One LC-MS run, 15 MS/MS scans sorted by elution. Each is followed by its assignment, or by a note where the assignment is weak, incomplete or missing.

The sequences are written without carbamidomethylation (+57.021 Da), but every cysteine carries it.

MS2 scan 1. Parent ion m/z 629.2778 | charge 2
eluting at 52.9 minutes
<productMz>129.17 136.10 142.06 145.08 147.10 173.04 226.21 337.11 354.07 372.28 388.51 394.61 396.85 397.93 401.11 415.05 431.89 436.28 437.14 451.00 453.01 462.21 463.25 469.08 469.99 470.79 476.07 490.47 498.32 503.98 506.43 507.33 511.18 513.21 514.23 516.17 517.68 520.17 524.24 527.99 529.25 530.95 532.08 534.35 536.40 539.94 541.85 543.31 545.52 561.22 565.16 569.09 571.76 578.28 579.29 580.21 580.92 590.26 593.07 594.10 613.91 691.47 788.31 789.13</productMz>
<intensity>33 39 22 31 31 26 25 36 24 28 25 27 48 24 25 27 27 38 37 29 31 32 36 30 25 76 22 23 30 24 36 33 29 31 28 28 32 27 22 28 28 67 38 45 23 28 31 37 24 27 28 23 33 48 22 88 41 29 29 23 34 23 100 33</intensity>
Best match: SGGST(ph)PLDSQTK
Estimated confidence: possible
Alternatives: SGGS(ph)TPLDSQTK (unlikely); S(ph)GGSTPLDSQTK (unlikely)
Peak labels (top candidate): y1 (147.10), y4 (463.25), y5 (578.28), y6 (691.47), y7 (788.31), b2 (145.08), y1-H2O (129.17), y5-NH3 (561.22), b5-H3PO4 (372.28), b6-H3PO4 (469.08), parent-H3PO4++ (580.21), y5 isotope (579.29), y7 isotope (789.13)

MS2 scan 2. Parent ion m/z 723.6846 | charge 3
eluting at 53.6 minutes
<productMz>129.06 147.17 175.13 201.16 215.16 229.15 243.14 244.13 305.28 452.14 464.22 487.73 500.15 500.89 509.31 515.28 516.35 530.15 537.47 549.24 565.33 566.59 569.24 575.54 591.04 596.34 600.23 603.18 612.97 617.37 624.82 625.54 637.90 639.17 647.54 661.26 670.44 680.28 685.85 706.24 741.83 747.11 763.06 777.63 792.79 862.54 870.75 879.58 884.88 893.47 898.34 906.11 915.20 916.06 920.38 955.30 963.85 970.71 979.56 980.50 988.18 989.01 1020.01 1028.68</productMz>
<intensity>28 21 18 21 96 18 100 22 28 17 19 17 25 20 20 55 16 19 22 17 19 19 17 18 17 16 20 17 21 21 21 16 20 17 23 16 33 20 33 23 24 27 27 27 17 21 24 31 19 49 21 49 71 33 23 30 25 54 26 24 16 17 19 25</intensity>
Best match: IEASGDDRTNAQKTS(ph)PITGK
Estimated confidence: likely
Alternatives: IEASGDDRTNAQKT(ph)SPITGK (unlikely)
Peak labels (top candidate): y1 (147.17), y3 (305.28), y5 (515.28), y11++ (612.97), y13++ (741.83), y16++ (884.88), y18++ (963.85), y19++ (1028.68), b2 (243.14), b10++ (530.15), y1-H2O (129.06), y17-H3PO4++ (879.58), y18-H3PO4++ (915.20), y19-H3PO4++ (979.56), a2 (215.16), y5 isotope (516.35)

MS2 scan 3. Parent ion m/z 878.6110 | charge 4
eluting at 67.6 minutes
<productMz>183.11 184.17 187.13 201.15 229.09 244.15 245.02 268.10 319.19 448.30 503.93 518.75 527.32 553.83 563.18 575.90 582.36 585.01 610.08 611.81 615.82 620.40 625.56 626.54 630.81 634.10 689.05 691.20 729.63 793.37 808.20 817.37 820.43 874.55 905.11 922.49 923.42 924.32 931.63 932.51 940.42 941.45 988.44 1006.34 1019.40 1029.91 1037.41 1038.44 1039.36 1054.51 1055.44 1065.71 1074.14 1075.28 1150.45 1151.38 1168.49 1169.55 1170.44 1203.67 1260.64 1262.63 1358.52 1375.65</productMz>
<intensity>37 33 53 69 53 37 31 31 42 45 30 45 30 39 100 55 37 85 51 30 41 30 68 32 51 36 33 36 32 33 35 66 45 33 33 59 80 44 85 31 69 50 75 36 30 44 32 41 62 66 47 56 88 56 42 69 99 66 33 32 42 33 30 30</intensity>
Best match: EVDEHSNENNVATLNNEEDGGS(ph)AGEEKDEGDK
Estimated confidence: confident
Matched intensity: 37%
Peak labels: y3 (319.19), y4 (448.30), y5 (563.18), y6 (691.20), y7 (820.43), y9 (1006.34), y13 (1358.52), y17++ (923.42), b2 (229.09), b8 (940.42), b9 (1054.51), b9++ (527.32), b10 (1168.49), b10++ (585.01), y13-H3PO4 (1260.64), y14-H3PO4 (1375.65), a2 (201.15), b8 isotope (941.45), b9 isotope (1055.44), b10 isotope (1169.55)

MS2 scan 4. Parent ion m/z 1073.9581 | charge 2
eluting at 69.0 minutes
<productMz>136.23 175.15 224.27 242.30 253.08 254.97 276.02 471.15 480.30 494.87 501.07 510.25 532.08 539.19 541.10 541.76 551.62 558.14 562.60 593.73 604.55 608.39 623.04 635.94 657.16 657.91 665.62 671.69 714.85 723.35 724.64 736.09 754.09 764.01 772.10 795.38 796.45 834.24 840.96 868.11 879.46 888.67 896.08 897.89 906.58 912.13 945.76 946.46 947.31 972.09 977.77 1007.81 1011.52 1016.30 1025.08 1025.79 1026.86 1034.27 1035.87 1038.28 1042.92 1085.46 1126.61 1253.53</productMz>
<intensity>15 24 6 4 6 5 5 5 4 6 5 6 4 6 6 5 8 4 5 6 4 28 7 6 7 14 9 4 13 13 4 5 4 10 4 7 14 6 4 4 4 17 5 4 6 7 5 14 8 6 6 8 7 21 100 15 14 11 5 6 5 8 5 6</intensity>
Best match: ASDSQDDDIRSASTT(ph)NLDR
Estimated confidence: unlikely
Alternatives: ASDSQDDDIRSAS(ph)TTNLDR (unlikely); ASDSQDDDIRS(ph)ASTTNLDR (unlikely); ASDSQDDDIRSAST(ph)TNLDR (unlikely)
Peak labels (top candidate): y1 (175.15), y12++ (714.85), b8 (834.24), y9-H3PO4 (946.46), y11-H3PO4++ (608.39), y13-H3PO4++ (723.35), y16-H3PO4++ (888.67), b5-H2O (471.15), b10-H2O (1085.46), parent-H3PO4++ (1025.08)

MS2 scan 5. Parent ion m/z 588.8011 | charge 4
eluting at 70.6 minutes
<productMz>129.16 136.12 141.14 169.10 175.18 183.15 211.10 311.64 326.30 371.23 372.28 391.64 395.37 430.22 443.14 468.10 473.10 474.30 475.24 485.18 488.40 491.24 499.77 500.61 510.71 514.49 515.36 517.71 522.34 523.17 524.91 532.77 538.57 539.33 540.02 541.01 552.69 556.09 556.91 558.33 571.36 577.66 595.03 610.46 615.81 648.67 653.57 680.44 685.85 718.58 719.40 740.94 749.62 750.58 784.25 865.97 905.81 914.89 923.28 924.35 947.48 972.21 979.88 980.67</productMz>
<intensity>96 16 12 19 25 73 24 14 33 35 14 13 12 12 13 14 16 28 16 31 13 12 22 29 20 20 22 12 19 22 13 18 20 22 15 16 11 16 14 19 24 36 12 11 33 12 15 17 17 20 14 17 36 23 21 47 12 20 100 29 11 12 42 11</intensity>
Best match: KAPIDYS(ph)PSRPLPNNHNPVR
Estimated confidence: likely
Alternatives: KAPIDY(ph)SPSRPLPNNHNPVR (unlikely)
Peak labels (top candidate): y1 (175.18), y3 (371.23), y4 (485.18), y8 (947.48), y13++ (749.62), y15++ (914.89), y16++ (972.21), b15++ (865.97), y16-H3PO4++ (923.28), y16-H3PO4+++ (615.81), b2-NH3 (183.15), b15+++ or y15-H3PO4+++ (577.66), immonium Y (136.12)

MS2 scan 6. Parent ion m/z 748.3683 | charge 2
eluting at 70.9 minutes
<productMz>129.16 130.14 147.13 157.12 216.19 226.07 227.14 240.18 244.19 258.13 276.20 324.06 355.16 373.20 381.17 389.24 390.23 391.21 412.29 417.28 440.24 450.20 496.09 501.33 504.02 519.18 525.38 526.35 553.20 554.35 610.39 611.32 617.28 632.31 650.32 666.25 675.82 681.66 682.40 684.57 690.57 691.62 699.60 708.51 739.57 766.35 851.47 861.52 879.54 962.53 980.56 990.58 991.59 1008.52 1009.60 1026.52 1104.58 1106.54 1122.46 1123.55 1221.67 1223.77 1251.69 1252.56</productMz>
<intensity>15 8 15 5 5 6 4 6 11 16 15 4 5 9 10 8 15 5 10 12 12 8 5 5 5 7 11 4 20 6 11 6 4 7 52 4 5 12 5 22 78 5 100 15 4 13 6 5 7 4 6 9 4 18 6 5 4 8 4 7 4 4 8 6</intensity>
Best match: RSPVIGS(ph)SLENEK
Estimated confidence: likely
Alternatives: RSPVIGSS(ph)LENEK (unlikely)
Peak labels (top candidate): y1 (147.13), y2 (276.20), y3 (390.23), y4 (519.18), y5 (632.31), b2 (244.19), b4 (440.24), b6 (610.39), b7++ (389.24), b10 (1106.54), y2-H2O (258.13), y3-NH3 (373.20), y4-H2O (501.33), b2-H2O (226.07), b3-NH3 (324.06), b8-H3PO4 (766.35), b9-H3PO4 (879.54), b10-H3PO4 (1008.52), b12-H3PO4 (1251.69), a2 (216.19), a4 (412.29), a5 (525.38), a1 or y1-H2O (129.16), parent-H3PO4++ (699.60), parent-H2O++ (739.57), y3 isotope (391.21), b6 isotope (611.32), b10-H3PO4 isotope (1009.60)

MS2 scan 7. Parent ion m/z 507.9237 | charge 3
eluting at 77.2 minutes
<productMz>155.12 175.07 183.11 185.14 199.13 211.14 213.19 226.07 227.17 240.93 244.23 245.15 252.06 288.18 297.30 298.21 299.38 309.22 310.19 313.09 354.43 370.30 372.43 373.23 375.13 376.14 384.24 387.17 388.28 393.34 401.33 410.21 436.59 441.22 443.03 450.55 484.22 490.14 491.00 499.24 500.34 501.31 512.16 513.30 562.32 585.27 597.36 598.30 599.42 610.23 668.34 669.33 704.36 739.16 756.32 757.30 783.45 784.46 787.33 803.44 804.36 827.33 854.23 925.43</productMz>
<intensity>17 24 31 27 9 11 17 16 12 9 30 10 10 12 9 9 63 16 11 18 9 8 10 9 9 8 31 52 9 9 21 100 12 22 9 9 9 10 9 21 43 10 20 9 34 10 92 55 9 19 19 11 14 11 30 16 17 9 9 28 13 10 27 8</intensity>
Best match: RSS(ph)AQEDAPIVIR
Estimated confidence: possible
Alternatives: RS(ph)SAQEDAPIVIR (possible)
Peak labels (top candidate): y1 (175.07), y2 (288.18), y3 (387.17), y4 (500.34), y5 (597.36), y5++ (299.38), y6 (668.34), y7 (783.45), b5 (610.23), b6 (739.16), b6++ (370.30), b7 (854.23), b2-H2O (226.07), b3-H3PO4 (313.09), b4-H3PO4 (384.24), b7-H3PO4 (756.32), b8-H3PO4 (827.33), y3 isotope (388.28), y4 isotope (501.31), b7-H3PO4 isotope (757.30), y7 isotope (784.46)

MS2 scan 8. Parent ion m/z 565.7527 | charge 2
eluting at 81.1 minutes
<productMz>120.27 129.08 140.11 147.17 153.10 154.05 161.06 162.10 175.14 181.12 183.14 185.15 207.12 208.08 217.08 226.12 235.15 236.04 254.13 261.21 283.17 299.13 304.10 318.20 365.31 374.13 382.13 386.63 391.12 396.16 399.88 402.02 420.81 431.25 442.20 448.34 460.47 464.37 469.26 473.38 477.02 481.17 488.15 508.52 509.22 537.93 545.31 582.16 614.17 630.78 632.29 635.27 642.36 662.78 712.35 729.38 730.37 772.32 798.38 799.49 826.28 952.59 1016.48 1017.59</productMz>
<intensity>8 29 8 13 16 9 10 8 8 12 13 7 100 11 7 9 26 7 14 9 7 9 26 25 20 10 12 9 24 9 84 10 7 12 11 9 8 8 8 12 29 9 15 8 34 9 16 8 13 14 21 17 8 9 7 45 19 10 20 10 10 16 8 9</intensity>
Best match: SFS(ph)PSNLGNK
Estimated confidence: confident
Matched intensity: 55%
Peak labels: y1 (147.17), y2 (261.21), y3 (318.20), y4 (431.25), y5 (545.31), y6 (632.29), y7 (729.38), y7++ (365.31), b2 (235.15), b3 (402.02), y1-H2O (129.08), y7-NH3 (712.35), y8-H3PO4 (798.38), y8-H3PO4++ (399.88), y9-H3PO4++ (473.38), b2-H2O (217.08), b3-H3PO4 (304.10), b4-H2O (481.17), b5-H3PO4 (488.15), b8-H3PO4 (772.32), a2 (207.12), a3 (374.13), y7 isotope (730.37), y8-H3PO4 isotope (799.49)

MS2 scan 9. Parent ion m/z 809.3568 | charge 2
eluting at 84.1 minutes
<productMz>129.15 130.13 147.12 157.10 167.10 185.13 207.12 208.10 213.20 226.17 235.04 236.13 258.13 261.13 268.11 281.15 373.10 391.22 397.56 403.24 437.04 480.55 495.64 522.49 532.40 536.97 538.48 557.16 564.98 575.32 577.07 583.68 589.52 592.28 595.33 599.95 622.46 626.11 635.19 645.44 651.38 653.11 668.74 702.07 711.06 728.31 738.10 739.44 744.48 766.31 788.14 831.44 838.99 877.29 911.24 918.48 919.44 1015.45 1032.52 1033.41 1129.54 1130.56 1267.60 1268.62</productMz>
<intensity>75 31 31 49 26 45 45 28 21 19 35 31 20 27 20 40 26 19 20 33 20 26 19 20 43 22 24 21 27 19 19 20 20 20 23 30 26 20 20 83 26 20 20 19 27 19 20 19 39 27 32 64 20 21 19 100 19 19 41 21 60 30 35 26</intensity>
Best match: FSSS(ph)PNSSVLENNR
Estimated confidence: likely
Alternatives: FSS(ph)SPNSSVLENNR (unlikely)
Peak labels (top candidate): y3 (403.24), y4 (532.40), y5 (645.44), y6 (744.48), y7 (831.44), y8 (918.48), y9 (1032.52), y10 (1129.54), b2 (235.04), y1-H2O (157.10), y9-NH3 (1015.45), y11-H3PO4++ (599.95), b4-H3PO4 (391.22), a2 (207.12), y8 isotope (919.44), y9 isotope (1033.41), y10 isotope (1130.56)

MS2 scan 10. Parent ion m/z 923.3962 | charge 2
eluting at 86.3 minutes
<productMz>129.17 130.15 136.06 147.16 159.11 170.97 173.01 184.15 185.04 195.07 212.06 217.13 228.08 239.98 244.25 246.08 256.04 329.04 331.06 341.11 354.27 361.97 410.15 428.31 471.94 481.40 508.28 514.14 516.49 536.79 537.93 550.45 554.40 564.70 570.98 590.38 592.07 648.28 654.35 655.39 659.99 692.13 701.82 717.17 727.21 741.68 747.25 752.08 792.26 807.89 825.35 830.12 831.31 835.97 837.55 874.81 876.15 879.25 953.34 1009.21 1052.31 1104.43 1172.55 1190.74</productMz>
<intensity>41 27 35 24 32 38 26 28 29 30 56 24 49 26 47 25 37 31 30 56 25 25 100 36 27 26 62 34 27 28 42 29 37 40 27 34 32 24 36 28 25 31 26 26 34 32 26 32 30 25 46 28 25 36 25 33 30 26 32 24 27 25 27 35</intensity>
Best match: SASTPNPS(ph)ASSSLAPS(ph)PK
Estimated confidence: unlikely
Alternatives: SAST(ph)PNPSASSSLAPS(ph)PK (unlikely); SASTPNPSAS(ph)SSLAPS(ph)PK (unlikely); SASTPNPSASSS(ph)LAPS(ph)PK (unlikely)
Peak labels (top candidate): y1 (147.16), y2 (244.25), y4 (508.28), y6 (692.13), y9 (953.34), b2 (159.11), b3 (246.08), y1-H2O (129.17), y4-H3PO4 (410.15), y5-H3PO4 (481.40), y9-H3PO4++ (428.31), y15-H3PO4++ (752.08), b3-H2O (228.08), y13++ or y14-H3PO4++ (701.82), parent-H3PO4++ (874.81)

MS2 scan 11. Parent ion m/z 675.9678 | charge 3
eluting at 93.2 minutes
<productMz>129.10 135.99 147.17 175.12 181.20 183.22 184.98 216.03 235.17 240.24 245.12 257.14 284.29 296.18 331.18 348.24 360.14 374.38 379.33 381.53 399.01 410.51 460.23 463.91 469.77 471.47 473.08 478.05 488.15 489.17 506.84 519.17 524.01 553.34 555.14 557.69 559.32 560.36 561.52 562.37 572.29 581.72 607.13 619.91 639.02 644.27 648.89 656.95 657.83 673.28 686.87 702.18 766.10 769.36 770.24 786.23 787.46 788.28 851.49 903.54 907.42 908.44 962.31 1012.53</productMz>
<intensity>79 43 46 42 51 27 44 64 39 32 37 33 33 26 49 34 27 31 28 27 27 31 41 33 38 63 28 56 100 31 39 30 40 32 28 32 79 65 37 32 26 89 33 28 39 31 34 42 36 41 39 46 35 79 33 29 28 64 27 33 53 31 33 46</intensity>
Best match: SQDFFGPHSSS(ph)PIAPSER
Estimated confidence: likely
Alternatives: SQDFFGPHSS(ph)SPIAPSER (unlikely); SQDFFGPHS(ph)SSPIAPSER (unlikely)
Peak labels (top candidate): y1 (175.12), y4 (488.15), y5 (559.32), y7 (769.36), y12++ (673.28), b2 (216.03), b4 (478.05), y4 isotope (489.17), y7 isotope (770.24)

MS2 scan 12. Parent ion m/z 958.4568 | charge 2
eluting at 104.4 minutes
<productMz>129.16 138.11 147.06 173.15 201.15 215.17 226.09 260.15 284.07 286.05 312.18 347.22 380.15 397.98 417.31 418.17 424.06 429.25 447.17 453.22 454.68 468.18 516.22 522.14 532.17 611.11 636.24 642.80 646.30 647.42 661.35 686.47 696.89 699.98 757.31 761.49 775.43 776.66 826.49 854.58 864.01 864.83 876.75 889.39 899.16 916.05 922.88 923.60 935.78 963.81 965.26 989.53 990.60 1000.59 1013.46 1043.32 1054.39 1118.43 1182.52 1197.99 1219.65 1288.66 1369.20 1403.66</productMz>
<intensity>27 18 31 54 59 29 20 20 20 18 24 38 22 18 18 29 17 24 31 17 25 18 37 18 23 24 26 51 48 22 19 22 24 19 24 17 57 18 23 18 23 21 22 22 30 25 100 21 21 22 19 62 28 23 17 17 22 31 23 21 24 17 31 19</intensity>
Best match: LSLTDS(ph)TETIENNATVK
Estimated confidence: possible
Alternatives: LSLT(ph)DSTETIENNATVK (possible)
Peak labels (top candidate): y1 (147.06), y3 (347.22), y4 (418.17), y5 (532.17), y6 (646.30), y7 (775.43), y9 (989.53), y10 (1118.43), y11 (1219.65), b2 (201.15), y1-H2O (129.16), y7-H2O (757.31), y12-H3PO4 (1288.66), y13-H3PO4 (1403.66), a2 (173.15), y6 isotope (647.42), y9 isotope (990.60)

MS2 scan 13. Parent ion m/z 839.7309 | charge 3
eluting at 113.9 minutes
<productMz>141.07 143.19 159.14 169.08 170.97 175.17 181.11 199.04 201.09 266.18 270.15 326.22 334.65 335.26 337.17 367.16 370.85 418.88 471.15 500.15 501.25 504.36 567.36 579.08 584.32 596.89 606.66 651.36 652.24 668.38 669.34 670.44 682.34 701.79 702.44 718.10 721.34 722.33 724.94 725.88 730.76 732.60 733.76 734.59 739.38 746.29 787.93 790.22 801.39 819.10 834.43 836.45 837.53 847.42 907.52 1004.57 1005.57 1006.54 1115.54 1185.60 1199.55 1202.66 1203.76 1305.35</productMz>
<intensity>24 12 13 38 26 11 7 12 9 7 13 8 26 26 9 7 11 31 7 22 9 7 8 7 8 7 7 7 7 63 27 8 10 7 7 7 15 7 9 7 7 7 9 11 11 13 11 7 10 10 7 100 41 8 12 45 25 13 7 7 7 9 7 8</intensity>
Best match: AVVEGFDETS(ph)AEPTPAPAPAPVER
Estimated confidence: possible
Alternatives: AVVEGFDET(ph)SAEPTPAPAPAPVER (possible); AVVEGFDETSAEPT(ph)PAPAPAPVER (unlikely)
Peak labels (top candidate): y1 (175.17), y4 (500.15), y6 (668.38), y6++ (334.65), y7 (739.38), y8 (836.45), y8++ (418.88), y9 (907.52), y10 (1004.57), y12 (1202.66), y14++ (701.79), b2 (170.97), b3 (270.15), b8 (847.42), y6-NH3 (651.36), y7-H2O (721.34), y12-NH3 (1185.60), a2 (143.19), y4 isotope (501.25), y6 isotope (669.34), y8 isotope (837.53), y10 isotope (1005.57), y12 isotope (1203.76)

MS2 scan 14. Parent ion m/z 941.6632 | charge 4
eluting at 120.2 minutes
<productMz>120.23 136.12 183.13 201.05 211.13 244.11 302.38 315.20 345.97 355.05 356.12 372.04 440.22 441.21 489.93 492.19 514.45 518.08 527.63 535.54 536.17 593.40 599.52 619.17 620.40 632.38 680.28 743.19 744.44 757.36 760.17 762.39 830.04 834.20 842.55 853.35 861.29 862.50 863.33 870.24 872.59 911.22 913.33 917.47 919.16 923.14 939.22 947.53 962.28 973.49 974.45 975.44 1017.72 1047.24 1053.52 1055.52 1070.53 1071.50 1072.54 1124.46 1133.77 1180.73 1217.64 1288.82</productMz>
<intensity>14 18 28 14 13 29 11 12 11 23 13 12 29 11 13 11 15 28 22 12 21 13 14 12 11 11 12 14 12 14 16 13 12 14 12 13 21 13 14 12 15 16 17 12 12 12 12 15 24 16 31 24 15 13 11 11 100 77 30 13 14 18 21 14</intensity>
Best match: QDQYYNLNS(ph)KTS(ph)GAPIGSFDEAFPTENDNKPR
Estimated confidence: unlikely
Alternatives: QDQYYNLNS(ph)KTSGAPIGS(ph)FDEAFPTENDNKPR (unlikely); QDQYYNLNS(ph)KT(ph)SGAPIGSFDEAFPTENDNKPR (unlikely); QDQYYNLNSKTS(ph)GAPIGS(ph)FDEAFPTENDNKPR (unlikely)
Peak labels (top candidate): y4 (514.45), y5++ (315.20), y7 (872.59), y8 (973.49), y9 (1070.53), y10 (1217.64), y18++ (1017.72), b2 (244.11), b5-H2O (680.28), parent-H3PO4++++ (917.47), immonium F (120.23), immonium Y (136.12), y9 isotope (1071.50)

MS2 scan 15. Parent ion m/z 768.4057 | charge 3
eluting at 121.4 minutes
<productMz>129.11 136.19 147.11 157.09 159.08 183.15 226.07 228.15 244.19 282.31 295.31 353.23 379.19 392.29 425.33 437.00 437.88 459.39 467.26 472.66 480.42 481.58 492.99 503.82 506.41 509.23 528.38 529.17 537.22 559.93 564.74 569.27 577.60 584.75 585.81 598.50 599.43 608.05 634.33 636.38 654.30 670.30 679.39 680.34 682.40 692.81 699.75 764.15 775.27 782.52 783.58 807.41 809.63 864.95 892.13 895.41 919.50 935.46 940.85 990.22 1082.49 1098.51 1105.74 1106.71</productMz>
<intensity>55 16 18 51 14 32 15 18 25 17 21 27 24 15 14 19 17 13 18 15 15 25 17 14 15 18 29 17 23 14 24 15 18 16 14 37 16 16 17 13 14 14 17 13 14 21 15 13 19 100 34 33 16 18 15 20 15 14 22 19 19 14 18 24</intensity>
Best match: GVAPTAS(ph)KPQT(ph)PILPSPALAVK
Estimated confidence: possible
Alternatives: GVAPT(ph)ASKPQT(ph)PILPSPALAVK (possible)
Peak labels (top candidate): y1 (147.11), y6 (598.50), y8 (782.52), y11 (1105.74), y18++ (990.22), b2 (157.09), b3 (228.15), b10++ (509.23), b10-H3PO4 (919.50), a2 or y1-H2O (129.11), y8 isotope (783.58)

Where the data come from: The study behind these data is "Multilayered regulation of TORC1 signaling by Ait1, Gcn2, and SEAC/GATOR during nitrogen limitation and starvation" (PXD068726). The biological source of the sample is Saccharomyces cerevisiae. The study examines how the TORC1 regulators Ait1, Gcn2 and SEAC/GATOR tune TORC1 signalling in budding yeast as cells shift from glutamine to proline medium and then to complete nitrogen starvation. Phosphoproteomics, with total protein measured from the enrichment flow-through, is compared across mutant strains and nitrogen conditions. Protease for the digest: trypsin. Tandem mass spectra were obtained on Orbitrap Fusion Lumos. The fragment scans are low resolution (about ±0.5 m/z).